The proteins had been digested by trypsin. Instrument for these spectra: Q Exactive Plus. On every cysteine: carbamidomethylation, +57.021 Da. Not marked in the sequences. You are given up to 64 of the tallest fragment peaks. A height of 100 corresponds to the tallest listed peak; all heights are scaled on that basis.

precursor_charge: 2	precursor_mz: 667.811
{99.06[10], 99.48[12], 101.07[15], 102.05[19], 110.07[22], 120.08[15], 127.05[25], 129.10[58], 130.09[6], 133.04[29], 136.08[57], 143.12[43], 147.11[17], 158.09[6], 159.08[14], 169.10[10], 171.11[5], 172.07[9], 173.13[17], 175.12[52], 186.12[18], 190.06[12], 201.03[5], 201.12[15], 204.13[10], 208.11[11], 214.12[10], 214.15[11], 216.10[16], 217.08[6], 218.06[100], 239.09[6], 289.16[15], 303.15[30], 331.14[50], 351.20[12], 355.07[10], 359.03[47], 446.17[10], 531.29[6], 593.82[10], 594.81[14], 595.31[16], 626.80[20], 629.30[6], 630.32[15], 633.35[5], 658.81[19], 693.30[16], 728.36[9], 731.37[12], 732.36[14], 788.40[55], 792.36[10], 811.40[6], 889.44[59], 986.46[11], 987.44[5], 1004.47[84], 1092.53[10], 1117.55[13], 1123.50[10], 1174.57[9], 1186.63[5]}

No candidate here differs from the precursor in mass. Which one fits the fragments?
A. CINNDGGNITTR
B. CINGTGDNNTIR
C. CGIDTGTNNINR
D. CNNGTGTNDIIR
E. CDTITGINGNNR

CGIDTGTNNINR, candidate C.

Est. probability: 99%
Annotation: {"a1": 133.04, "internal-GI-CO": 143.12, "y1-NH3": 158.09, "internal-TG": 159.08, "internal-GI": 171.11, "y1": 175.12, "a2": 190.06, "internal-TN": 216.10, "internal-DT": 217.08, "b2": 218.06, "y2": 289.16, "a3": 303.15, "b3": 331.14, "b4": 446.17, "y5": 630.32, "precursor-H2O^2+": 658.81, "y6": 731.37, "y7": 788.40, "y8": 889.44, "y9-H2O": 986.46, "y9-NH3": 987.44, "y9": 1004.47, "y10": 1117.55, "y11": 1174.57}